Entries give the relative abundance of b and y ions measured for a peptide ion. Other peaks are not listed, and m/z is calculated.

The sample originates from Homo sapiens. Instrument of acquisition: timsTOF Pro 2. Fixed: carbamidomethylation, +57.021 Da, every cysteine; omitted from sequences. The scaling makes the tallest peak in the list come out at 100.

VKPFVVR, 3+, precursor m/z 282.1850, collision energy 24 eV
[228.171,23] [b2]; [274.187,24] [y2]; [309.192,29] [y5^2]; [325.223,21] [b3]; [373.240,2] [y6^2]; [373.256,36] [y3]; [472.292,19] [b4]; [520.324,92] [y4]; [571.360,13] [b5]; [617.377,100] [y5]

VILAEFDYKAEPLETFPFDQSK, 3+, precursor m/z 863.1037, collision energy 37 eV
[213.160,41] [b2]; [234.145,24] [y2]; [326.244,26] [b3]; [361.179,42] [y6^2]; [362.203,15] [y3]; [397.281,29] [b4]; [526.324,18] [b5]; [549.759,24] [y9^2]; [624.299,22] [y5]; [640.332,3] [b11^2]
[654.827,60] [y11^2]; [673.392,37] [b6]; [688.858,18] [b12^2]; [719.348,31] [y12^2]; [721.352,100] [y6]; [788.419,20] [b7]; [809.922,27] [b14^2]; [818.914,30] [y14^2]; [860.446,16] [b15^2]; [868.420,18] [y7]
[900.446,27] [y15^2]; [951.482,12] [b8]; [957.960,18] [y16^2]; [969.468,30] [y8]; [982.506,16] [b17^2]; [1031.494,15] [y17^2]; [1096.015,19] [y18^2]; [1098.510,13] [y9]; [1131.534,22] [y19^2]; [1188.076,52] [y20^2]
[1211.594,22] [y10]; [1244.618,30] [y21^2]; [1279.657,20] [b11]; [1308.647,11] [y11]; [1437.690,22] [y12]; [1636.822,19] [y14]

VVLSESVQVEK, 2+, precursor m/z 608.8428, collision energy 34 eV
[276.155,61] [y2]; [375.224,46] [y3]; [503.282,32] [y4]; [602.351,30] [y5]; [615.335,40] [b6]; [689.383,64] [y6]; [714.403,5] [b7]; [818.425,69] [y7]; [842.462,31] [b8]; [905.457,100] [y8]
[941.530,42] [b9]; [1018.542,49] [y9]; [1117.610,21] [y10]

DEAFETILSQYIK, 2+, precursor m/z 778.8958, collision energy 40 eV
[245.077,100] [b2]; [316.114,67] [b3]; [423.260,27] [y3]; [463.182,46] [b4]; [551.319,55] [y4]; [592.225,44] [b5]; [638.351,63] [y5]; [693.273,44] [b6]; [751.435,85] [y6]; [806.357,30] [b7]
[864.519,43] [y7]; [965.567,33] [y8]; [1094.609,29] [y9]; [1134.531,60] [b10]